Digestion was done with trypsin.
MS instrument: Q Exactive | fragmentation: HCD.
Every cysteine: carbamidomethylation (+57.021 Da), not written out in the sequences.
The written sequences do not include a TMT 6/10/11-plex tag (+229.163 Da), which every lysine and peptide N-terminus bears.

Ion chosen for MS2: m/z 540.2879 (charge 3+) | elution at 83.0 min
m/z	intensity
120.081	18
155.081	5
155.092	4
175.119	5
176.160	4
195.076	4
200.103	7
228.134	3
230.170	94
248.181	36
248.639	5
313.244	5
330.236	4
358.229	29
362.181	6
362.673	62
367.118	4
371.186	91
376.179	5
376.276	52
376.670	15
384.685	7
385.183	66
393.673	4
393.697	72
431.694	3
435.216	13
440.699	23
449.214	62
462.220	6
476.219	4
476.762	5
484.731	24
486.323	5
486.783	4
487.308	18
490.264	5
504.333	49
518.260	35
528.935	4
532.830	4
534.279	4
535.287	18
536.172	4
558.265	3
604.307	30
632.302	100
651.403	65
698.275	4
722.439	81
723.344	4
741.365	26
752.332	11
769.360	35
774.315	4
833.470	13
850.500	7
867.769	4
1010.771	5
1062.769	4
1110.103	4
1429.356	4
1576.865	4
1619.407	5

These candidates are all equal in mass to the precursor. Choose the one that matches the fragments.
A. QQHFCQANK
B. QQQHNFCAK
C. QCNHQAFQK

QCNHQAFQK, candidate C.

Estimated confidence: 99%
Fragment ions: 120.081 is Imm-F | 200.103 is int QA | 230.170 is cleaved tag | 330.236 is a(1) | 358.229 is b(1) | 376.179 is b(4)-H2O++ | 376.276 is y(1) | 376.670 is b(4)-NH3++ | 385.183 is b(4)++ | 440.699 is b(5)-NH3++ | 449.214 is b(5)++ | 476.219 is b(6)-NH3++ | 484.731 is b(6)++ | 486.323 is y(2)-H2O | 487.308 is y(2)-NH3 | 490.264 is a(2) | 504.333 is y(2) | 518.260 is b(2) | 558.265 is b(7)++ | 604.307 is a(3) | 632.302 is b(3) | 651.403 is y(3) | 722.439 is y(4) | 741.365 is a(4) | 752.332 is b(4)-NH3 | 769.360 is b(4) | 833.470 is y(5)-NH3 | 850.500 is y(5)